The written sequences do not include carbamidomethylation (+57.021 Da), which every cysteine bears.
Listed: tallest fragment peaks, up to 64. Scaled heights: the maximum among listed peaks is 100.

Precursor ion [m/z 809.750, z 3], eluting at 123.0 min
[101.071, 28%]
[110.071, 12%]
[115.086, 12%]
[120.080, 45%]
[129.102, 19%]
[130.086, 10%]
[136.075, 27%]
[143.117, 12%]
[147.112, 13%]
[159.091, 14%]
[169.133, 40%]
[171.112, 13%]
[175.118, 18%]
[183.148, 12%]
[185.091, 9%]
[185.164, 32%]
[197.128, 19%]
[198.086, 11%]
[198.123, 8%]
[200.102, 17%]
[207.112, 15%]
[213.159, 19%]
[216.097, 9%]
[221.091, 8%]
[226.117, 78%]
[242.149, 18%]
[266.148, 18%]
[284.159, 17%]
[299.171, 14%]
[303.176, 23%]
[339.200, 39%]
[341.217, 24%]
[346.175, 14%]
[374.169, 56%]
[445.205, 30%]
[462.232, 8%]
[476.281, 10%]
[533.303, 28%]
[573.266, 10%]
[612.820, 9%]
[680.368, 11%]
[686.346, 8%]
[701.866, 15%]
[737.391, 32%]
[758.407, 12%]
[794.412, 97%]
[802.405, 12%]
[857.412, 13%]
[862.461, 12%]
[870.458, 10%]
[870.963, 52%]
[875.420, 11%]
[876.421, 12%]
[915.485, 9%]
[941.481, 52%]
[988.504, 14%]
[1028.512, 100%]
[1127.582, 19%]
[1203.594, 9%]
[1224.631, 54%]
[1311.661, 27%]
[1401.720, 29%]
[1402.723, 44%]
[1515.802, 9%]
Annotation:
101.071 → immonium Q
120.080 → immonium F
143.117 → int GI-CO
169.133 → int PV-CO
171.112 → int GI
175.118 → y1
185.091 → int SP
185.164 → a2
197.128 → int PV
198.086 → int QS-H2O
213.159 → b2
216.097 → int QS
242.149 → int LQ
266.148 → int SPV-H2O
284.159 → int SPV
299.171 → int GIQ
341.217 → b3
476.281 → y4
533.303 → y5
612.820 → y12 2+
680.368 → y6
737.391 → y7
794.412 → y8
857.412 → b9-H2O
875.420 → b9
876.421 → b9 isotope
941.481 → y9
988.504 → b10
1028.512 → y10
1127.582 → y11
1203.594 → b12
1224.631 → y12
1311.661 → y13
Assignment: VLQFGDASGIQSPVSFGGFGSLTR
Est. probability: 0.99
Mods: none; Elemental formula: C109H167N29O34; Calculated monoisotopic mass: 2426.2230 Da; Share of listed intensity explained: 57%; Neutral mass: 2426.228 Da; Residues whose order the peaks leave open: V1-L2, F4-G9, S21-T23

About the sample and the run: Digest: trypsin. Mass spectrometer Q Exactive HF, fragmentation HCD.